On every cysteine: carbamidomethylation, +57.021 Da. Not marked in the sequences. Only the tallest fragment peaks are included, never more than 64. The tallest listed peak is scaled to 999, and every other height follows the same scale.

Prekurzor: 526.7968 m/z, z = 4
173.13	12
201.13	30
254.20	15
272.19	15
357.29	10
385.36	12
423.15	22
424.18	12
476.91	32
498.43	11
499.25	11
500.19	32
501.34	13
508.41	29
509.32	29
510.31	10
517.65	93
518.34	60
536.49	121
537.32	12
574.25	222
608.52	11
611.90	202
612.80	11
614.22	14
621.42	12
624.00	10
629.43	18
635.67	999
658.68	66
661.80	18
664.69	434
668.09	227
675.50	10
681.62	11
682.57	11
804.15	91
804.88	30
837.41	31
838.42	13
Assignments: 804.15: y14++; 536.49: y14+++; 611.90: y16+++ +LL; 635.67: y17+++ +A; 664.69: y18+++ +S; 201.13: b2 +LS
Candidate sequences:
* LSALLPDETKQHLDSVLPK (very high, 99%)
Theoretical neutral mass: 2103.1576 Da; Mass error: +0.2 ppm; Bond coverage: 4 of 18; Neutral mass: 2103.158 Da; Order not shown by the fragments: P6-K19

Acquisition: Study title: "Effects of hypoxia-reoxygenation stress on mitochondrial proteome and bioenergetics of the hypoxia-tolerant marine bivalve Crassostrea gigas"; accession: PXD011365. The origin of the sample is Magallana gigas. The digestion used trypsin. Fragments were measured at unit resolution, so match them within 0.5 m/z.